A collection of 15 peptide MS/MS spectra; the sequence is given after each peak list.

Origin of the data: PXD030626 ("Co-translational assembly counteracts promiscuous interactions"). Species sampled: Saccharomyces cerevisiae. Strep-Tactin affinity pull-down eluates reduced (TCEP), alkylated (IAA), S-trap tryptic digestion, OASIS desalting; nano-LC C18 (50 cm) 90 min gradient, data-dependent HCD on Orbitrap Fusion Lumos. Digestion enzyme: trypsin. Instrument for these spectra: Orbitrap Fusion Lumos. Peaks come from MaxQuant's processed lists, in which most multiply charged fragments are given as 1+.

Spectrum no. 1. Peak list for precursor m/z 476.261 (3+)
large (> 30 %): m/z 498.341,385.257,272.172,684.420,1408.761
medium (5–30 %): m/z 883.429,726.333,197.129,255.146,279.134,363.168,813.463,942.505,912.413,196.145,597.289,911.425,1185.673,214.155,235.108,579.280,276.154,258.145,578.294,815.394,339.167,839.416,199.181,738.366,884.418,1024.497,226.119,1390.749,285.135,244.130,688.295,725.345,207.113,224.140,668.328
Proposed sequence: QIDKEEWLLPR (99%)
Ions assigned:
498.34 → y4
385.26 → y3
272.17 → y2
684.42 → y5
726.33 → b6-NH3
255.15 → y2-NH3
813.46 → y6
942.51 → y7
912.41 → b7-NH3
597.29 → b5-NH3
911.43 → b7-H2O
214.16 → a2
258.15 → internal KE
339.17 → b3-H2O
244.13 → internal DK
725.35 → b6-H2O
224.14 → b2-H2O

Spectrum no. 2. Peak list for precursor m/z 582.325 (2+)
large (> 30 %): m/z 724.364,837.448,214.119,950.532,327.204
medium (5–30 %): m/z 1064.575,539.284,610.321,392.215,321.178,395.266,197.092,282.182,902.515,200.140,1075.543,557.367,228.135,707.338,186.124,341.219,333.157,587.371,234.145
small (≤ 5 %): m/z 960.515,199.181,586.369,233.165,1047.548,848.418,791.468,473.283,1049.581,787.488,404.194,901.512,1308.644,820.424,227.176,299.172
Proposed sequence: VNLLNAFASSK (99%)
Ions assigned:
724.36 → y7
837.45 → y8
214.12 → b2
950.53 → y9
327.20 → b3
1064.58 → y10
539.28 → y5
610.32 → y6
392.22 → y4
321.18 → y3
197.09 → b2-NH3
200.14 → internal NL-CO
228.14 → internal NL
707.34 → y7-NH3
186.12 → a2
341.22 → internal NLL
333.16 → internal NAF
234.15 → y2
199.18 → internal LL-CO
1047.55 → y10-NH3
404.19 → internal NAFA
820.42 → y8-NH3
227.18 → internal LL
299.17 → internal LNA

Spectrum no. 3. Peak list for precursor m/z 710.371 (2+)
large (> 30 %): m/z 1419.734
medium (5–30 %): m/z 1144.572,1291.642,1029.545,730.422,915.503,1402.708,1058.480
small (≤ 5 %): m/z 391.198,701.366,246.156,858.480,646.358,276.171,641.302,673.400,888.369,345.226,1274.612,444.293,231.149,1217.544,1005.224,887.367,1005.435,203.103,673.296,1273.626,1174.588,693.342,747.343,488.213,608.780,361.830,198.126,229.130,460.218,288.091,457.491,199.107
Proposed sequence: KFDNGQGTQVVAR (99%)
Ions assigned:
1419.73 → parent
1144.57 → y11
1291.64 → y12
1029.55 → y10
730.42 → y7
915.50 → y9
391.20 → b3
701.37 → parent-H2O++
246.16 → y2
858.48 → y8
276.17 → b2
673.40 → y6
345.23 → y3
1274.61 → y12-NH3
444.29 → y4
673.30 → b6-NH3
1273.63 → y12-H2O
1174.59 → b11
747.34 → b7
488.21 → b4-NH3
229.13 → y2-NH3

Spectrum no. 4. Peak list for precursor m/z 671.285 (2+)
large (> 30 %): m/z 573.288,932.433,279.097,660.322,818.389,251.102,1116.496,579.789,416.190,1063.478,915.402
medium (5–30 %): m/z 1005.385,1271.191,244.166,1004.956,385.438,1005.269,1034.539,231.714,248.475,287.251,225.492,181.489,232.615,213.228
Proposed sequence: YDMNGTSPAEEK (90%)
Ions assigned:
573.29 → y5
932.43 → y9
279.10 → b2
660.32 → y6
818.39 → y8
251.10 → a2
1063.48 → y10
915.40 → y9-NH3

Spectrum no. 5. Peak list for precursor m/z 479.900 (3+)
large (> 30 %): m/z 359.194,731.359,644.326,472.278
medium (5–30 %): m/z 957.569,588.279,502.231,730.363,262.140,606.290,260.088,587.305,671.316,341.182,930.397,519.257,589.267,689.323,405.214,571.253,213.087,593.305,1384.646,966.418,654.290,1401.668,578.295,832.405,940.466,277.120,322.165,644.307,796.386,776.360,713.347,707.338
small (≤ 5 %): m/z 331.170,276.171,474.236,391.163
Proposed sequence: KFENSTSGDLPDK (99%)
Ions assigned:
359.19 → y3
731.36 → y7
644.33 → y6
472.28 → y4
588.28 → b5-H2O
502.23 → b4-NH3
262.14 → y2
606.29 → b5
260.09 → internal SGD
587.31 → y5
341.18 → y3-H2O
519.26 → b4
589.27 → b5-NH3
689.32 → b6-H2O
405.21 → b3
213.09 → internal PD
966.42 → b9
578.30 → a5
832.41 → y8
277.12 → internal FE
776.36 → b7-H2O
713.35 → y7-H2O
707.34 → b6
276.17 → b2
391.16 → internal FEN

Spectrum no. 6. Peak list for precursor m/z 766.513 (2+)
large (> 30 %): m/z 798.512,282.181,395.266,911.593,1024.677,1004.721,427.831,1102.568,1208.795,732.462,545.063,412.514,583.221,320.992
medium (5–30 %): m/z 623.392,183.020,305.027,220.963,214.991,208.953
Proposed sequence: ILPAILLPIINTLK (90%)
Ions assigned:
798.51 → y7
282.18 → internal LPA
395.27 → b4
911.59 → y8
1024.68 → y9
1208.80 → y11

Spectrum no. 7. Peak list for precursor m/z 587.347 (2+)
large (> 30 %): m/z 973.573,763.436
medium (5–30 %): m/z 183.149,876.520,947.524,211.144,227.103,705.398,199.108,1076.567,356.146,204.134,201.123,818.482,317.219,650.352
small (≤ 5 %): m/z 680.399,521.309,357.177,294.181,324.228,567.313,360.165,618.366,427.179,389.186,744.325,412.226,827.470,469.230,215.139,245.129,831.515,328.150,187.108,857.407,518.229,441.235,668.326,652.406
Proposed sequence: TVPILENLFK (99%)
Ions assigned:
973.57 → y8
763.44 → y6
183.15 → internal PI-CO
876.52 → y7
211.14 → internal PI
201.12 → b2
650.35 → y5
680.40 → internal PILENL
521.31 → y4
357.18 → internal LEN
294.18 → y2
324.23 → internal PIL
567.31 → internal PILEN

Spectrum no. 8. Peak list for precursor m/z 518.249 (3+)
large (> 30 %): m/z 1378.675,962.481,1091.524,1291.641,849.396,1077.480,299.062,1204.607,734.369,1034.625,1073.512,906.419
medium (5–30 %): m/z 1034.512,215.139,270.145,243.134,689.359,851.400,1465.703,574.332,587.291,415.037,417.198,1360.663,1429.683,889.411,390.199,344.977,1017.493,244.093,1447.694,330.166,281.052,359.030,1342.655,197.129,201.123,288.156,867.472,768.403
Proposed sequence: SSSSLELDSEKNEK (99%)
Ions assigned:
1378.68 → y12
962.48 → y8
1091.52 → y9
1291.64 → y11
849.40 → y7
1204.61 → y10
734.37 → y6
1073.51 → y9-H2O
215.14 → internal LE-CO
270.15 → internal SSL-H2O
243.13 → internal LE
1465.70 → y13
417.20 → internal SSLE
1360.66 → y12-H2O
390.20 → y3
244.09 → b3-H2O
1447.69 → y13-H2O
330.17 → internal SLE
201.12 → internal SL
288.16 → internal SSL

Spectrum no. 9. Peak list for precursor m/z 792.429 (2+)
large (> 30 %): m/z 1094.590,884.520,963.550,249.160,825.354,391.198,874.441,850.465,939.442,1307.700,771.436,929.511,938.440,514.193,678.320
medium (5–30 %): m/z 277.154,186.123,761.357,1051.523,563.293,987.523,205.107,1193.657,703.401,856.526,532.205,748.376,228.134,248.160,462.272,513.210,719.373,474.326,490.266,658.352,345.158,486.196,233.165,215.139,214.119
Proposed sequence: YLNVMLFNDLITK (99%)
Ions assigned:
1094.59 → y9
963.55 → y8
249.16 → a2
391.20 → b3
850.47 → y7
1307.70 → y11
277.15 → b2
1193.66 → y10
703.40 → y6
248.16 → y2
462.27 → a4
474.33 → y4
490.27 → b4
345.16 → internal NVM

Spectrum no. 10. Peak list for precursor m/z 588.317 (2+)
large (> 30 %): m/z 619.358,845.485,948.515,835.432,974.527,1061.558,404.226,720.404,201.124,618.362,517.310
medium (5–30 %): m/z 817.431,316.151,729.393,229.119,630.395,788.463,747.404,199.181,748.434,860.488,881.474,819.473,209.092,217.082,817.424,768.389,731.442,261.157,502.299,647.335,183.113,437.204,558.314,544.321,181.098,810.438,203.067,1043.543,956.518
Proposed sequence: SDLIEPFLNK (90%)
Ions assigned:
618.36 → y5
316.15 → b3
729.39 → y6-H2O
747.40 → y6
860.49 → y7
261.16 → y2
203.07 → b2

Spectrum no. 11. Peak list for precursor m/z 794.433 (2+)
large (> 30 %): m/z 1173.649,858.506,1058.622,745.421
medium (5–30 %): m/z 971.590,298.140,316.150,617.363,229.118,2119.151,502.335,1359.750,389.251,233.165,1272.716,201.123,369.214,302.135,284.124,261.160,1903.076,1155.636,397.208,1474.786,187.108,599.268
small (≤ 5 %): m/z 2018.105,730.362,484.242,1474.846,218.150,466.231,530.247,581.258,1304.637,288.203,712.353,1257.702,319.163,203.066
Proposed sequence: LDSVDSLLQDITLR (99%)
Ions assigned:
1173.65 → y10
858.51 → y7
1058.62 → y9
745.42 → y6
971.59 → y8
298.14 → b3-H2O
316.15 → b3
617.36 → y5
229.12 → b2
502.34 → y4
1359.75 → y12
389.25 → y3
1272.72 → y11
201.12 → a2
302.14 → internal DSV
284.12 → internal DSV-H2O
1155.64 → y10-H2O
397.21 → b4-H2O
1474.79 → y13
187.11 → internal SV
599.27 → b6-H2O
730.36 → b7
530.25 → b5
288.20 → y2
712.35 → b7-H2O
203.07 → internal DS

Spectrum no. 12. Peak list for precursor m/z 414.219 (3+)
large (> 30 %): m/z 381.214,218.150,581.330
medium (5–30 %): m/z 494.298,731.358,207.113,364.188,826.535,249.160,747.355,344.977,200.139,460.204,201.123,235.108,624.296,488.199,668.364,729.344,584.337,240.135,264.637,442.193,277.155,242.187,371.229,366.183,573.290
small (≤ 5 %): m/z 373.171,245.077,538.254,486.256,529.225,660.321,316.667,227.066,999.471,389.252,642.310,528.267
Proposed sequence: LKEDSSSIYAK (99%)
Ions assigned:
381.21 → y3
218.15 → y2
581.33 → y5
494.30 → y4
207.11 → internal YA-CO
364.19 → y3-NH3
249.16 → internal IY-CO
747.36 → b7
200.14 → y2-H2O
460.20 → internal KEDS
201.12 → y2-NH3
235.11 → internal YA
668.36 → y6
729.34 → b7-H2O
277.16 → internal IY
242.19 → b2
371.23 → b3
573.29 → b5
373.17 → internal KED
245.08 → internal ED
486.26 → b4
660.32 → b6
227.07 → internal ED-H2O
999.47 → y9
642.31 → b6-H2O

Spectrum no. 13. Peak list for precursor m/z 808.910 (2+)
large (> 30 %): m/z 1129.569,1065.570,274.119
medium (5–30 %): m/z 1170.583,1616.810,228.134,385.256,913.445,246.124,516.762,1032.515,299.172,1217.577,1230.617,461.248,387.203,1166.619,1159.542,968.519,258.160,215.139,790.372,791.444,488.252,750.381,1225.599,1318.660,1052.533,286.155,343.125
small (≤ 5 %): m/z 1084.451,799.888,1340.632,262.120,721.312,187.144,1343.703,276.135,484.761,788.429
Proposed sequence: SWLTPPM[Oxidation]VLDATNR (90%)
Ions assigned:
1129.57 → y10
1065.57 → y10-CH4SO
274.12 → b2
1616.81 → parent
246.12 → a2
516.76 → y9++
1032.52 → y9
1230.62 → y11
461.25 → y4
387.20 → b3
1166.62 → y11-CH4SO
968.52 → y9-CH4SO
215.14 → internal LT
488.25 → b4
187.14 → internal LT-CO
1343.70 → y12
484.76 → y9-CH4SO++
788.43 → y7

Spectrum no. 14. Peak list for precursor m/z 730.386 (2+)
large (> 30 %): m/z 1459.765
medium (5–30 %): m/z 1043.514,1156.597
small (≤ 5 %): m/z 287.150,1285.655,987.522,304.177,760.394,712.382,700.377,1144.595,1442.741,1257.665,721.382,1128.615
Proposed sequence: FRLPGESQQIER (90%)
Ions assigned:
1459.77 → parent
287.15 → b2-NH3
1285.66 → b11
304.18 → b2
760.39 → y6
700.38 → b6
1257.67 → a11
721.38 → parent-H2O++

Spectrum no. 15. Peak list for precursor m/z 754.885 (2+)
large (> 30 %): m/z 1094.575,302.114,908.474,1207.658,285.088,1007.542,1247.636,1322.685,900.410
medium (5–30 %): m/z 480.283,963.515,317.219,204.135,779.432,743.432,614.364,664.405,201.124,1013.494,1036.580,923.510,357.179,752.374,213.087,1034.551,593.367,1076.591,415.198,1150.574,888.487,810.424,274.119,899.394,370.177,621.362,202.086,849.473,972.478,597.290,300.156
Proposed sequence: WDLSVEDALYLGK (99%)
Ions assigned:
1094.58 → y10
302.11 → b2
908.47 → y8
1207.66 → y11
1007.54 → y9
1322.69 → y12
480.28 → y4
317.22 → y3
204.14 → y2
779.43 → y7
664.41 → y6
201.12 → internal LS
593.37 → y5
415.20 → b3
274.12 → a2
300.16 → internal DAL